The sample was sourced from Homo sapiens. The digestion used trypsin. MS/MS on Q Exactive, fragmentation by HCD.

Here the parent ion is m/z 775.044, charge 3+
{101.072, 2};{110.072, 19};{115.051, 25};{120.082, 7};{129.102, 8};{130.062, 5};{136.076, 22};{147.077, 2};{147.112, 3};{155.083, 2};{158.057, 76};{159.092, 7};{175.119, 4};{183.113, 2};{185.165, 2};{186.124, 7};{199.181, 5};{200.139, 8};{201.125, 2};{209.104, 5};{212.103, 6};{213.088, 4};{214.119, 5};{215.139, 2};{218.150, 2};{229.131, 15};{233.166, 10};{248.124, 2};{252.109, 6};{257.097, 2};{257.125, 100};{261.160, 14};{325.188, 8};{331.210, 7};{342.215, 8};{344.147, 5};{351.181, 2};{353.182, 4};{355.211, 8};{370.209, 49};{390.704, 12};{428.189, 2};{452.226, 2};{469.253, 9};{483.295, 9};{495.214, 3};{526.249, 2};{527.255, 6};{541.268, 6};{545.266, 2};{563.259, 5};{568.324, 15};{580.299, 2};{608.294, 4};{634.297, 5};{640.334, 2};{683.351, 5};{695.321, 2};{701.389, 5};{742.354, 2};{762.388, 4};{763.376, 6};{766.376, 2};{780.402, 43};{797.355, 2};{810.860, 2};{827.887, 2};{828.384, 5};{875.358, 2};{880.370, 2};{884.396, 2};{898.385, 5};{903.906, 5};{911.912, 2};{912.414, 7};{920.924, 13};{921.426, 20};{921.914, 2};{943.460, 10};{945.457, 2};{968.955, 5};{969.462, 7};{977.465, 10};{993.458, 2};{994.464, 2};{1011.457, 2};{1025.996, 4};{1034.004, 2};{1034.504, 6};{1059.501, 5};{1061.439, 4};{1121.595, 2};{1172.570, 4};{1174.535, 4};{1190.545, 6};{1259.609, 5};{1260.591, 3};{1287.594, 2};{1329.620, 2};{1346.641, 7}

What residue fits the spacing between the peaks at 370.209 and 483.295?
The residue mass of leucine or isoleucine (L/I) is 113.084, which matches the gap of 113.086.

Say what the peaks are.
y1 at 147.112 | y2 at 218.150 | y3 at 355.211 | y4 at 469.253 | y5 at 568.324 | y6 at 683.351 | y7 at 780.402 | y7++ at 390.704 | y8 at 943.460 | y10 at 1172.570 | y11 at 1259.609 | y12 at 1346.641 | y13++ at 742.354 | y15++ at 827.887 | y16++ at 920.924 | y17++ at 977.465 | y18++ at 1034.004 | b1 at 158.057 | b2 at 257.125 | b3 at 370.209 | b4 at 483.295 | y1-H2O at 129.102 | y2-H2O at 200.139 | y2-NH3 at 201.125 | y4-NH3 at 452.226 | y7-H2O at 762.388 | y7-NH3 at 763.376 | y9-H2O++ at 527.255 | y12-NH3 at 1329.620 | y16-H2O++ at 911.912 | y16-NH3++ at 912.414 | y17-NH3++ at 968.955 | b3-NH3 at 353.182 | a1 at 130.062 | a2 at 229.131 | a3 at 342.215 | internal VN-CO at 186.124 | internal HA at 209.104 | internal PD at 213.088 | internal VN at 214.119 | internal NH at 252.109 | internal VNH at 351.181 | internal WGNH at 495.214 | internal PDVNH at 563.259 | internal PDVNHA at 634.297 | imm Q at 101.072 | imm H at 110.072 | imm Y at 136.076 | imm W at 159.092 | y16++ isotope at 921.426 | y17-NH3++ isotope at 969.462

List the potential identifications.
[Carbamyl]-NVIIWGNHSSTQYPDVNHAK [probable, 90%]

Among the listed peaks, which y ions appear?
y1, y2, y3, y4, y5, y6, y7, y8, y10, y11, y12, y13, y15, y16, y17 and y18.